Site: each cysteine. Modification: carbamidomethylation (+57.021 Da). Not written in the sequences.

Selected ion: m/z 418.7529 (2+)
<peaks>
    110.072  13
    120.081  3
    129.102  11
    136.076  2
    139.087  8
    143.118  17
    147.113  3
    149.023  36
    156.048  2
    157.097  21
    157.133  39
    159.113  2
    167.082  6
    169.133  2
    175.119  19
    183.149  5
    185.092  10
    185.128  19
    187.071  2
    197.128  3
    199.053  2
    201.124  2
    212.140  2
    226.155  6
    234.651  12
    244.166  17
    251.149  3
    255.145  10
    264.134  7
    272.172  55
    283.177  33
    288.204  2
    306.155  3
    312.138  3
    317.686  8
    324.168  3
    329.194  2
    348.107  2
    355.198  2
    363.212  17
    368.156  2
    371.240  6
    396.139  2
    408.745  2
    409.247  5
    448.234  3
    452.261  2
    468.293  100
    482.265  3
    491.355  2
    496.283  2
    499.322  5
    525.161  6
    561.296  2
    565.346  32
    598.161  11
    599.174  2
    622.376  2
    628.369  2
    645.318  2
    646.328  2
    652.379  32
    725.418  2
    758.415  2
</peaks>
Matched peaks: 175.119: y1 +R, 272.172: y2 +P, 371.240: y3 +V, 468.293: y4 +P, 234.651: y4^2, 283.177: y5^2 +P, 652.379: y6 +S, 185.128: b2 +AL, 255.145: y2-NH3, 317.686: y6-H2O^2, 157.133: a2, 244.166: a3, 157.097: SP-CO internal, 167.082: SP-H2O internal, 169.133: PV-CO internal, 185.092: SP internal, 197.128: PV internal, 201.124: LS internal
Assignment: ALSPPVPR
Posterior probability: 0.99
Other possibilities: -
Elemental formula: C38H65N11O10 | Intensity explained: 61% | Cleavages seen: 6 of 7 | Protein match: Zinc finger protein 524 (ZNF524, Q96C55) | Residues: 22-29 | Organism: Homo sapiens | Neutral mass: 835.491 Da | Order not shown by the fragments: A1-L2

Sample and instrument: The analysed material came from Homo sapiens. Fragmentation type: HCD.